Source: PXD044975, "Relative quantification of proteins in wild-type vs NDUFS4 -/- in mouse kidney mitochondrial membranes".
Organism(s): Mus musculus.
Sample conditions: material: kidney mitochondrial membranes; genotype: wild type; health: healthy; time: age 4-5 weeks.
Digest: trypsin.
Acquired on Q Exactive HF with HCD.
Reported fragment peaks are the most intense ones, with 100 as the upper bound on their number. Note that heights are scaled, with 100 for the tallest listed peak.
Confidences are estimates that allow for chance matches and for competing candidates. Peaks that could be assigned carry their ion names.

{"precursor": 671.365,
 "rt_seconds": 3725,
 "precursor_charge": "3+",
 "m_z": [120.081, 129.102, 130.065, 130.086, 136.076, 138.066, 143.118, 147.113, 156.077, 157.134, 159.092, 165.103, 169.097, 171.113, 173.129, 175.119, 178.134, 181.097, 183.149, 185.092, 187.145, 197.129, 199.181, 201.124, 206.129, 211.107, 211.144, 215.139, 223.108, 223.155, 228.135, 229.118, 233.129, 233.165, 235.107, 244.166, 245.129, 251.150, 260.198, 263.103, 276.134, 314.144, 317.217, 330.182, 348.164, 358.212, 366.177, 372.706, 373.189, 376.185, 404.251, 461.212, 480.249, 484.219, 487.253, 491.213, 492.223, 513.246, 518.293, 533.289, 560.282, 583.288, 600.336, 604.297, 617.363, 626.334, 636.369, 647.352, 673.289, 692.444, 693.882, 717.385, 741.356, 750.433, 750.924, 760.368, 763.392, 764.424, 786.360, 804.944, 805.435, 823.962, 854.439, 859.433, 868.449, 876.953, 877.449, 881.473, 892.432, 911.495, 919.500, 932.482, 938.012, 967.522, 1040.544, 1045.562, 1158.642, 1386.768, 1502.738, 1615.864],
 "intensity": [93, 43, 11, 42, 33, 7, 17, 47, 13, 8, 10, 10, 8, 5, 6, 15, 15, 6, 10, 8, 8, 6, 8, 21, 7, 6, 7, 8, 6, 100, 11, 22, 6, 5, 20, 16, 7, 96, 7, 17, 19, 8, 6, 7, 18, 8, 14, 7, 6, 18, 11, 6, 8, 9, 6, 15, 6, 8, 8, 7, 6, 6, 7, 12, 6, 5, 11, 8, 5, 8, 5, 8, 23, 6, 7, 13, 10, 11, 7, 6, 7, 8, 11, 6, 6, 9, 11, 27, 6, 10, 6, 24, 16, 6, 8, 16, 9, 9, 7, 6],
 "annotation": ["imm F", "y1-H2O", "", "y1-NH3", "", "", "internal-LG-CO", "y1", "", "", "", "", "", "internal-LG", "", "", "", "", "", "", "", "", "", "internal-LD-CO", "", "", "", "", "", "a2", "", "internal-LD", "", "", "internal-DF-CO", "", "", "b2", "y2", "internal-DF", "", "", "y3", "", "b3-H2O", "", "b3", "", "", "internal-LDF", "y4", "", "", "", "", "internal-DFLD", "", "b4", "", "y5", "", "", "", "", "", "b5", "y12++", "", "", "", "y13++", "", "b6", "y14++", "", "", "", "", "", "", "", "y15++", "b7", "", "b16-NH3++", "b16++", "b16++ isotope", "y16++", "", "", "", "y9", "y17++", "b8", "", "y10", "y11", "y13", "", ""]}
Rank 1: HLDFLDILLGARDESGIK
Probability correct: 99%
Monoisotopic mass: 2011.0738 Da; Explained intensity: 61%; Backbone bonds with an ion: 14 of 17; Species: Mus musculus